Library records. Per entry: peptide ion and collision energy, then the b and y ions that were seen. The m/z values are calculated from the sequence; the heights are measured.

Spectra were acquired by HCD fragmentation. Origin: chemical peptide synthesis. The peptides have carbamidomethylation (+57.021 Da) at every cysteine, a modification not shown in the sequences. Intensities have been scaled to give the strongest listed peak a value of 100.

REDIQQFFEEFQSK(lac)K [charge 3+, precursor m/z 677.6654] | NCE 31
147.11:72.12% <y1>
257.63:10.91% <b4++>
321.66:51.61% <b5++>
347.23:26.22% <y2>
385.69:10.32% <b6++>
401.18:34.64% <b3>
434.26:50.98% <y3>
459.23:12.72% <b7++>
514.26:64.84% <b4>
557.77:8.71% <y8++>
562.32:18.53% <y4>
631.31:2.15% <y9++>
642.32:35.13% <b5>
709.39:48.39% <y5>
770.38:100.00% <b6>
838.43:16.42% <y6>
917.45:53.47% <b7>
967.47:68.80% <y7>
1064.52:6.95% <b8>
1114.54:45.83% <y8>
1193.56:9.28% <b9>
1261.61:3.42% <y9>
1322.60:9.77% <b10>
1389.67:3.95% <y10>

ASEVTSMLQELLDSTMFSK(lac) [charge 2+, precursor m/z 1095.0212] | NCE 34
159.08:25.56% <b2>
219.13:21.29% <y1>
288.12:43.38% <b3>
387.19:100.00% <b4>
488.24:41.94% <b5>
575.27:23.85% <b6>
706.31:64.94% <b7>

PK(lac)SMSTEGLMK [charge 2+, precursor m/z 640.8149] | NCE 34
147.11:38.70% <y1>
278.15:39.33% <y2>
298.18:52.83% <b2>
383.19:3.14% <y7++>
385.21:25.42% <b3>
391.24:7.33% <y3>
417.19:1.28% <b7++>
445.70:2.37% <b8++>
448.26:29.83% <y4>
502.24:1.16% <b9++>
516.25:9.29% <b4>
577.30:9.59% <y5>
592.29:5.24% <y10++>
603.28:6.18% <b5>
678.35:8.07% <y6>
704.33:3.42% <b6>
765.38:22.31% <y7>
833.37:2.87% <b7>
890.39:14.89% <b8>
896.42:21.66% <y8>
983.45:100.00% <y9>
1003.48:4.49% <b9>
1183.57:36.94% <y10>

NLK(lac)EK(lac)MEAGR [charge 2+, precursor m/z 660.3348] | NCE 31
175.12:14.38% <y1>
228.13:24.02% <b2>
232.14:24.24% <y2>
303.18:28.86% <y3>
382.19:2.26% <y6++>
428.25:43.24% <b3>
432.22:24.90% <y4>
546.77:23.49% <y8++>
557.29:8.00% <b4>
563.26:36.77% <y5>
573.28:0.41% <b9++>
603.31:5.65% <y9++>
757.41:1.39% <b5>
763.38:57.03% <y6>
888.45:1.61% <b6>
892.42:100.00% <y7>
1017.49:1.84% <b7>
1092.54:70.70% <y8>

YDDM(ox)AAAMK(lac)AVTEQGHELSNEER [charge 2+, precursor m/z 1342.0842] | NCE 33
175.12:34.99% <y1>
304.16:34.35% <y2>
394.12:90.77% <b3>
634.28:24.15% <y5>
747.36:40.48% <y6>
876.41:37.40% <y7>
1013.46:27.93% <y8>
1070.49:51.76% <y9>
1198.54:47.83% <y10>
1327.59:26.83% <y11>
1428.64:100.00% <y12>
1527.70:44.87% <y13>
1598.74:45.51% <y14>

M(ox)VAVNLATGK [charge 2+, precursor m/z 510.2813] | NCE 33
147.11:69.04% <y1>
204.13:34.20% <y2>
247.11:38.75% <b2>
305.18:36.74% <y3>
318.15:40.53% <b3>
376.22:28.32% <y4>
489.30:16.88% <y5>
531.26:8.72% <b5>
603.35:35.21% <y6>
702.41:36.87% <y7>
773.45:100.00% <y8>

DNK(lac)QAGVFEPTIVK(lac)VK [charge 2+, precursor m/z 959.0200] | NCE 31
147.11:13.35% <y1>
230.08:11.04% <b2>
246.18:10.49% <y2>
430.19:100.00% <b3>
446.30:49.27% <y3>
531.25:2.21% <b9++>
545.37:32.06% <y4>
558.25:14.23% <b4>
616.37:0.40% <y10++>
629.29:19.62% <b5>
630.30:4.68% <b11++>
658.45:7.73% <y5>
686.31:7.49% <b6>
686.84:0.17% <b12++>
736.38:0.41% <b13++>
759.50:2.47% <y6>
785.38:8.17% <b7>
836.43:0.26% <b14++>
844.49:3.14% <y14++>
856.55:70.56% <y7>
932.45:2.60% <b8>
985.59:21.64% <y8>
1061.49:1.44% <b9>
1132.66:65.62% <y9>
1231.73:8.80% <y10>
1259.59:0.13% <b11>
1288.75:58.30% <y11>
1359.79:35.50% <y12>
1372.67:0.34% <b12>
1471.74:0.23% <b13>
1487.85:8.38% <y13>

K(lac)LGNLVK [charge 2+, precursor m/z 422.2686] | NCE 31
147.11:52.88% <y1>
246.18:19.09% <y2>
314.21:11.74% <b2>
322.21:0.10% <y6++>
349.22:0.61% <b6++>
359.27:5.02% <y3>
371.23:5.52% <b3>
473.31:4.24% <y4>
485.27:14.16% <b4>
530.33:100.00% <y5>
598.36:24.84% <b5>
643.41:51.71% <y6>
697.42:1.82% <b6>

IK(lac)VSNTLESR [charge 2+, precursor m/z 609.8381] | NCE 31
175.12:18.20% <y1>
262.15:16.89% <y2>
314.21:60.21% <b2>
391.19:3.85% <y3>
413.28:10.20% <b3>
479.27:2.36% <b8++>
500.31:1.90% <b4>
504.28:1.97% <y4>
553.30:7.68% <y9++>
605.33:4.97% <y5>
719.37:3.35% <y6>
806.40:84.33% <y7>
905.47:100.00% <y8>
1105.58:4.82% <y9>

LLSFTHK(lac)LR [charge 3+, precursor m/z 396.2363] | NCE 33
175.12:36.50% <y1>
227.18:8.55% <b2>
288.20:31.69% <y2>
313.19:82.23% <y4++>
363.72:47.51% <y5++>
437.25:15.33% <y6++>
480.77:24.99% <y7++>
488.32:83.69% <y3>
625.38:94.68% <y4>
726.43:100.00% <y5>
873.49:16.65% <y6>
960.53:18.14% <y7>